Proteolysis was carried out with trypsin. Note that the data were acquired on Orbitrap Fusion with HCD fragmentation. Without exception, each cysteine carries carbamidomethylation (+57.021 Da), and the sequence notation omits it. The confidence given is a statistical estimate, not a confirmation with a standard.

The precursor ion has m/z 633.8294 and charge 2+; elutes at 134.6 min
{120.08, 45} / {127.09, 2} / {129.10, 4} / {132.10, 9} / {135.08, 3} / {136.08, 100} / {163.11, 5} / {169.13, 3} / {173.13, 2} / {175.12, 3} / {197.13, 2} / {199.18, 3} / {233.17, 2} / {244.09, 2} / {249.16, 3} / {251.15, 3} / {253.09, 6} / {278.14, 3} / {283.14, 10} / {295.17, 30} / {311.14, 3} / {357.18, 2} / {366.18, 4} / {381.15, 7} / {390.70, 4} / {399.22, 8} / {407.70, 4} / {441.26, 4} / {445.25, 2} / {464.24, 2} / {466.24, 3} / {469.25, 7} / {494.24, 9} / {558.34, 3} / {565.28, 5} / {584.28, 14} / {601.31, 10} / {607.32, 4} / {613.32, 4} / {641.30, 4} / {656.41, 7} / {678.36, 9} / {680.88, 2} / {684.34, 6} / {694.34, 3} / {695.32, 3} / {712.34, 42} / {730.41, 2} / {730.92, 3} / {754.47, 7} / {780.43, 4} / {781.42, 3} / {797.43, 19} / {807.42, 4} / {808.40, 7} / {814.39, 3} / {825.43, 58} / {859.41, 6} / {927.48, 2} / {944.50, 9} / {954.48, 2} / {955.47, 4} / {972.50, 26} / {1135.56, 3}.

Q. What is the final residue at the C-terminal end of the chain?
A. L/I, leucine or isoleucine.

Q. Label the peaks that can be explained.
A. 120.08 (immonium F) | 132.10 (y1) | 136.08 (immonium Y) | 244.09 (int. DQ) | 251.15 (int. LH) | 253.09 (int. HD) | 283.14 (int. FY-CO) | 295.17 (y2) | 311.14 (int. FY) | 357.18 (int. DQL) | 366.18 (int. LHD) | 381.15 (int. HDQ) | 441.26 (a4) | 469.25 (b4) | 494.24 (int. LHDQ) | 584.28 (b5) | 684.34 (a6) | 694.34 (b6-H2O) | 712.34 (b6) | 797.43 (a7) | 807.42 (b7-H2O) | 808.40 (b7-NH3) | 825.43 (b7) | 944.50 (a8) | 954.48 (b8-H2O) | 955.47 (b8-NH3) | 972.50 (b8) | 1135.56 (b9)

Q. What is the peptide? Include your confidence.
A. FALHDQLFYL (near certain, 99%)

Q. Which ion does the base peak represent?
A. m/z 136.08 = immonium Y; the immonium ion of tyrosine.

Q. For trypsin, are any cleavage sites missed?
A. No.

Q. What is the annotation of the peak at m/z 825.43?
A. It is b7 at m/z 825.43: the first 7 residues (FALHDQL), charge 1+.

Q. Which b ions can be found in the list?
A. b4, b5, b6, b7, b8 and b9.